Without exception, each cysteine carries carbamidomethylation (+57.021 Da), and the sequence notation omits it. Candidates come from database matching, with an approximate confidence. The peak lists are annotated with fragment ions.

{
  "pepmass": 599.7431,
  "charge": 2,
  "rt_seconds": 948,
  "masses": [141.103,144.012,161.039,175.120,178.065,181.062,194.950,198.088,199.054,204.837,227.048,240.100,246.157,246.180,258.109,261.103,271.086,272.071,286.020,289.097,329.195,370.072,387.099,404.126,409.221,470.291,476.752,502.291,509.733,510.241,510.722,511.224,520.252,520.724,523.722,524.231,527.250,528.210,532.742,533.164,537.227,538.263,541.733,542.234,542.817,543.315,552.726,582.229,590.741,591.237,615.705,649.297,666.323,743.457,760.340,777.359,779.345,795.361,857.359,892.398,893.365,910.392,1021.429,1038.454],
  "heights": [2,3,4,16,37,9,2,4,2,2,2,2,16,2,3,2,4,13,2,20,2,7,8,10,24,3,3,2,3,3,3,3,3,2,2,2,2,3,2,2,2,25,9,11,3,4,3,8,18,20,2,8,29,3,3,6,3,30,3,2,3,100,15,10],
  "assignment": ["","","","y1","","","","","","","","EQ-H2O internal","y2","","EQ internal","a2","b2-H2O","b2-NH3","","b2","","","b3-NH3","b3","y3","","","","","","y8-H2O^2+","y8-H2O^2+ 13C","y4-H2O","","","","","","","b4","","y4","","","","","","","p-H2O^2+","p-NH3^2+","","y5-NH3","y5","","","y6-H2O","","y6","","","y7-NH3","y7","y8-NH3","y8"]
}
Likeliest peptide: CQDEQQ[Deamidated]YAR
ID confidence: firm
Other possibilities: none
Modifications: deamidation on Q6
Error: -0.3 ppm
Share of listed intensity explained: 71%
Bonds covered: 8 of 8
Protein match: Fermitin family homolog 3 (FERMT3, Q86UX7)
Position in protein: 439-447
Organism: Homo sapiens

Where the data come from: Organism of origin: Homo sapiens. Digest: trypsin. MS2 fragmentation method: HCD.